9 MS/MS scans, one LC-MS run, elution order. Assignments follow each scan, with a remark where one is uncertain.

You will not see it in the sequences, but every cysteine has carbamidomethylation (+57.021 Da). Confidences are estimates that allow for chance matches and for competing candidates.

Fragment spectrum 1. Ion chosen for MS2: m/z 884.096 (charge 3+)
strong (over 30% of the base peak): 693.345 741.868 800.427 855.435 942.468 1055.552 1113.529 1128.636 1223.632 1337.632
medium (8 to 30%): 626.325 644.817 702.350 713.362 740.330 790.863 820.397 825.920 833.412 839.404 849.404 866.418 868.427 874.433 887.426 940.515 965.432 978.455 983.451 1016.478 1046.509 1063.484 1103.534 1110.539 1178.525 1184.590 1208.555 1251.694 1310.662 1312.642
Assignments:
  855.435 y7
  942.468 y8 +S
  1055.552 y9 +I
  1184.590 y10 +E
  1312.642 y11 +Q
  833.412 y14^2 +PQQ
  868.427 b9
  983.451 b10 +D
  1208.555 b12 +PQ
  965.432 b10-18
Sequence: SGVTGESLHDPQQQEISPQETPQR picked at isotope +2, probability 0.90

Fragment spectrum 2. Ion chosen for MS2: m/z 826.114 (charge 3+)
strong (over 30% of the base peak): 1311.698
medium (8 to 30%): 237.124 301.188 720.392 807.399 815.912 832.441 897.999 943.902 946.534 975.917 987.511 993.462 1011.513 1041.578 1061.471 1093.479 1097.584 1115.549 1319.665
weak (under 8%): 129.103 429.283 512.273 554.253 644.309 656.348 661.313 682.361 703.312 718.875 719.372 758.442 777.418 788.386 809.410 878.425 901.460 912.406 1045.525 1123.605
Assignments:
  301.188 y3 +PGK
  429.283 y4 +K
  758.442 y7 +ESI
  987.511 y10 +GGD
  1311.698 y13 +PVQ
  656.348 y13^2
  720.392 y14^2 +K
  897.999 y17^2 +LEL
  1041.578 y20^2 +STV
  129.103 y1-18
  237.124 a2
Sequence: TYQSTVLELKPVQGGDESIKPGK picked at isotope +2, probability 0.90

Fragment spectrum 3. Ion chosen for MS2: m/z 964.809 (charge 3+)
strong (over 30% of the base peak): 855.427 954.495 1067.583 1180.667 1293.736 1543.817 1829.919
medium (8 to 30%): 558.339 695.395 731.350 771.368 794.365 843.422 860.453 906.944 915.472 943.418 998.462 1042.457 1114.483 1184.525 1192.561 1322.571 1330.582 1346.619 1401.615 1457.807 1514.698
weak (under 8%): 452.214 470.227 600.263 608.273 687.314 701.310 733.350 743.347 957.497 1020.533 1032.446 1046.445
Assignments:
  558.339 y5
  695.395 y6 +H
  855.427 y7 +C
  954.495 y8 +V
  1067.583 y9 +L
  1180.667 y10 +I
  1293.736 y11 +I
  1543.817 y13 +SY
  1829.919 y16 +GND
  915.472 y16^2
  906.944 y16-17^2
  470.227 b5-17
  1042.457 b10-18
Sequence: QTGVTAECNVGNDSYIILVCHGNVIR picked at isotope +3, probability 0.90

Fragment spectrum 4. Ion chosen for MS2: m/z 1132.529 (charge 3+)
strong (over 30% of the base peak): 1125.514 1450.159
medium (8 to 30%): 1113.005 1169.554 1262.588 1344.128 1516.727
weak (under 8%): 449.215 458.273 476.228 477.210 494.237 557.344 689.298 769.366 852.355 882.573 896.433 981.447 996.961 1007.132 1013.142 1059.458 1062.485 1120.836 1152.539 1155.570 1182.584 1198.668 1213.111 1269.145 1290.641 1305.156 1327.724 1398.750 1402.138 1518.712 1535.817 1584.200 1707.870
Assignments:
  769.366 y6
  981.447 y8 +PD
  896.433 y14^2
  996.961 y16^2 +SN
  1062.485 y17^2 +M
  1113.005 y18^2 +T
  1169.554 y19^2 +L
  1262.588 y20^2 +W
  1344.128 y21^2 +Y
  1450.159 y23^2 +PD
  1518.712 y24^2 +H
  494.237 b4
  476.228 b4-18
  477.210 b4-17
  689.298 b6-17
  852.355 b7-17
  1125.514 precursor-18^3
Sequence: QVEHPDYWLTMSNPWEIERPDCTYAVR picked at isotope +3, probability 0.90

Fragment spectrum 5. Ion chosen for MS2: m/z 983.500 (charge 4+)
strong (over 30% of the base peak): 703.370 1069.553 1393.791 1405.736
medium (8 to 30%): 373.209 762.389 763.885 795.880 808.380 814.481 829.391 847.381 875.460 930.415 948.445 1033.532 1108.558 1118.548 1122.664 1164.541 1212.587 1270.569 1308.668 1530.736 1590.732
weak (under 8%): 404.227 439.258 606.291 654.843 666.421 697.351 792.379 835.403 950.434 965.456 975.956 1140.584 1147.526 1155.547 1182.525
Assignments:
  373.209 y3 +PEK
  1069.553 y10
  1140.584 y11 +A
  1308.668 y13 +PA
  654.843 y13^2
  1405.736 y14 +P
  703.370 y14^2
  847.381 b8
  1182.525 b11 +TSF
  930.415 b17^2
  1155.547 b21-17^2
  439.258 internal-PELV
Sequence: GTM(+15.99)AHSFVTSFSSFDQLKPELVVPPAAPTDAALQPEK picked at isotope +1, probability 0.50 or GTM(+15.99)AHSFVTSFSSFDQ(+0.98)LKPELVVPPAAPTDAALQPEK, probability 0.05
Deamidation and a 13C precursor both add about 1 Da.

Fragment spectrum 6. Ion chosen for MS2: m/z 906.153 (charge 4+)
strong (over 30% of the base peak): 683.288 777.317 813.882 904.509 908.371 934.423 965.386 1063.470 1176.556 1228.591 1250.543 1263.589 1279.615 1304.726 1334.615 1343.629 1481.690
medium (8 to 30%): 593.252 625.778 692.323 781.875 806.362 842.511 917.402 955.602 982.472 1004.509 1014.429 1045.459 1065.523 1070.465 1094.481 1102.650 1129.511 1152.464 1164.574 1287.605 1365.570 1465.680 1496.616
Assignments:
  593.252 y5
  692.323 y6 +V
  806.362 y7 +N
  1063.470 y9 +EQ
  1176.556 y10 +L
  1263.589 y11 +S
  1334.615 y12 +A
  1481.690 y13 +F
  934.423 b8
  1250.543 b11 +CGV
  625.778 b11^2
  1365.570 b12 +D
  683.288 b12^2
  1496.616 b13 +M
  777.317 b14^2 +G
  908.371 b16^2 +FD
  965.386 b17^2 +N
  1070.465 b19^2 +PL
  917.402 y8-17
  1045.459 y9-18
Sequence: SHAICHDLCGVDMGFDNPLFASLEQNVESSDR picked at isotope +1, probability 0.90

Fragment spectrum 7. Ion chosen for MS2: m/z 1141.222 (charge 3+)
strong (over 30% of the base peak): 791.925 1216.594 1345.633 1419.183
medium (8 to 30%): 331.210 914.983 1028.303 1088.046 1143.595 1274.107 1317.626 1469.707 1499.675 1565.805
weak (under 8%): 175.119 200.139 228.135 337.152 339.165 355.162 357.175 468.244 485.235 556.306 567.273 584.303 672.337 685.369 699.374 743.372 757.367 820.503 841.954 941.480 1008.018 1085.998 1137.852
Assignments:
  175.119 y1 +R
  331.210 y3 +GV
  699.374 y7
  556.306 y11^2
  791.925 y15^2
  914.983 y17^2 +FV
  1008.018 y18^2 +W
  1088.046 y19^2 +C
  1216.594 y21^2 +PC
  1345.633 y24^2 +GSN
  1419.183 y25^2 +F
  228.135 b2 +NI
  357.175 b3 +E
  485.235 b4 +Q
  584.303 b5 +V
  1565.805 y15-17
  339.165 b3-18
  567.273 b5-17
  200.139 a2
Sequence: NIEQVFGSNPCCWFVPVQFAANRPVGDGVR picked at isotope +1, probability 0.90

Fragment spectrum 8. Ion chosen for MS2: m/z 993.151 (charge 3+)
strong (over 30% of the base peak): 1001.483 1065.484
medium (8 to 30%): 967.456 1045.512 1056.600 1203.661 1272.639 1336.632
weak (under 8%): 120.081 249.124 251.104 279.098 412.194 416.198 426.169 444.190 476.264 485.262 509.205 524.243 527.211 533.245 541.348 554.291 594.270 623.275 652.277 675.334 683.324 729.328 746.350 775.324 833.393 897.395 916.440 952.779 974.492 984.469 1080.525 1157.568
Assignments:
  897.395 y8
  1065.484 y10 +PA
  533.245 y10^2
  1336.632 y13 +GTL
  279.098 b2 +DY
  426.169 b3 +F
  527.211 b4 +T
  775.324 b6 +FT
  833.393 y8-64
  1001.483 y10-64
  524.243 y10-18^2
  1272.639 y13-64
  509.205 b4-18
  967.456 b8-18
  1080.525 b9-18
  251.104 a2
  416.198 internal-VCVG
  444.190 internal-PSVC
  120.081 imm F
Sequence: DYFTFTPLLPSVCVGTLPASACM(+15.99)TGVR picked at isotope +1, probability 0.90

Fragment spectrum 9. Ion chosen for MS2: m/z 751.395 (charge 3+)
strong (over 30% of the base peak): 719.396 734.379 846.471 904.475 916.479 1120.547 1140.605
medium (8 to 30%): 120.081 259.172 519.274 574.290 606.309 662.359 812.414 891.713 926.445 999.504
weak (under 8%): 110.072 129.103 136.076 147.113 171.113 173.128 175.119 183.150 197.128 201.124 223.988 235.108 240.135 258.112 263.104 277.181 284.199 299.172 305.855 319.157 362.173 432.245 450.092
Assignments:
  147.113 y1 +K
  319.157 y3 +GD
  432.245 y4 +L
  519.274 y5 +S
  606.309 y6 +S
  719.396 y7 +L
  904.475 y10 +GGA
  1120.547 y12 +SE
  171.113 b2 +LG
  284.199 b3 +L
  916.479 b8
  129.103 y1-18
  173.128 internal-LS-28
  201.124 internal-LS
  235.108 internal-FD-28
  263.104 internal-FD
  299.172 internal-GLQ
  120.081 imm F
Sequence: LGLQELFDLTSEGGALSSLGDK picked at isotope +2, probability 0.99

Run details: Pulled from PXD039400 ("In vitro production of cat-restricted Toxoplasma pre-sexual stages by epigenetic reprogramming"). Species in the dataset: Homo sapiens and Toxoplasma gondii RH. The sample: strain: RH AP2XII-1 mAID / AP2XI-2 mAID; material: infected human foreskin fibroblast cells; genotype: AP2XII-1 and AP2XI-2 conditional double knockdown (auxin-inducible degron); treatment: indole-3-acetic acid (AP2 depletion); time: 48 h; medium: DMEM with 10% fetal bovine serum. The protein sample was treated with trypsin for digestion. Instrument used: Q Exactive HF.